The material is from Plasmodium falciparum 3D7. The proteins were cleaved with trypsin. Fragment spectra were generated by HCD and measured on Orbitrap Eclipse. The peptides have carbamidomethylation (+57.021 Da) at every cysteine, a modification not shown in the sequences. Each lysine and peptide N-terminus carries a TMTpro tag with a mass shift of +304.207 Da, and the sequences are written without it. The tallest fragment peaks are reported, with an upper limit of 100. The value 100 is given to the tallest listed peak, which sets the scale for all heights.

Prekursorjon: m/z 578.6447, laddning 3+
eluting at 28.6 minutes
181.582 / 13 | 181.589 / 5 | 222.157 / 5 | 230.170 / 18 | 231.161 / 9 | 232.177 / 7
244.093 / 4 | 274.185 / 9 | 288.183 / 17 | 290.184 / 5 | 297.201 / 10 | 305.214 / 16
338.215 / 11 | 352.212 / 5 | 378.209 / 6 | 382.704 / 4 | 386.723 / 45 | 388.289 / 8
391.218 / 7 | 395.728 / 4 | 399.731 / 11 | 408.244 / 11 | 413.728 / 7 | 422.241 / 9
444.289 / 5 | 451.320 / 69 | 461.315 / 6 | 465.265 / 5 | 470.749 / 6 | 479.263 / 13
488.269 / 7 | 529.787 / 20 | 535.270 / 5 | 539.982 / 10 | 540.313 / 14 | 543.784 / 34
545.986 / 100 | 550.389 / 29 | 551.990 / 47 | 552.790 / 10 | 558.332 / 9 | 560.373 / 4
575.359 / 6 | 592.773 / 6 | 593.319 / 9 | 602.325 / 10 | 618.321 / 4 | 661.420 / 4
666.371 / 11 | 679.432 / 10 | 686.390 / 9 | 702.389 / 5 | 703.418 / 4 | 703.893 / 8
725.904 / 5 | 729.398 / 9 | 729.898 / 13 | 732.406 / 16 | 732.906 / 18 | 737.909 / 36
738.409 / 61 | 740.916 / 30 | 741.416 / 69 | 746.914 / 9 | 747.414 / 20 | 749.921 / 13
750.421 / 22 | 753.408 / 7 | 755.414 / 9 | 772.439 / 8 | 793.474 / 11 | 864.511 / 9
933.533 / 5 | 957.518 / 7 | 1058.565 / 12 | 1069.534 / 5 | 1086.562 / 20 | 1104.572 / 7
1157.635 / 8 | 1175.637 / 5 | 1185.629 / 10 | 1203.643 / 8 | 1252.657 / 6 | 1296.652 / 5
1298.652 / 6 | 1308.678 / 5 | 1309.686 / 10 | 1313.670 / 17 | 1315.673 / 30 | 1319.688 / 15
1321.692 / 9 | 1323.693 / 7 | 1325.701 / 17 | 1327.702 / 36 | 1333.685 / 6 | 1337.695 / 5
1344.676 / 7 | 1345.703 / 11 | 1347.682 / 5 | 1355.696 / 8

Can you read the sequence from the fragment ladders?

The precursor ion (m/z 578.6447, charge 3+) has a neutral mass of 1732.912 Da.

y-ion series, C-terminus onward, starting at 19.018 (water plus a proton):
y1 451.320: +432.302 = K(+304.21)
y2 550.389: +99.069 = V
y3 679.432: +129.043 = E
y4 793.474: +114.042 = N
y5 864.511: +71.037 = A
Whole peptide (MH+) minus the last y ion: 869.41 = a gap that this step does not resolve

b ions, from the N-terminus, starting at a proton (1.007):
b1 461.315: +460.308 = R with the terminal +304.21
b2 575.359: +114.044 = N
b3 703.418: +128.059 = Q

The complement of y 864.511 lies 167.00 from b 703.418: S(+79.97)

Assigned peptide RNQS(+79.97)ANEVK, theoretical mass 1732.912 Da.

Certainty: 99%
Marked peaks: precursor-H3PO4+++ at 545.986 | y1 at 451.320 | b4-H3PO4++ at 386.723 | b7-H3PO4++ at 543.784 | y2 at 550.389 | b7-H3PO4 at 1086.562 | b2++ at 288.183 | cleaved tag at 305.214 | b6-H3PO4++ at 479.263 | y4 at 793.474 | y3 at 679.432 | b8-H3PO4 at 1185.629 | b5-H3PO4++ at 422.241 | b3-NH3 at 686.390 | b1++ at 231.161 | b2-NH3 at 558.332 | y5 at 864.511 | b8-H3PO4++ at 593.319 | b4-H3PO4 at 772.439 | b6-H3PO4 at 957.518 | b7++ at 592.773 | b2 at 575.359 | b1 at 461.315 | y6-H3PO4 at 933.533 | y8-H3PO4 at 1175.637 | b3++ at 352.212 | y3-H2O at 661.420 | b3 at 703.418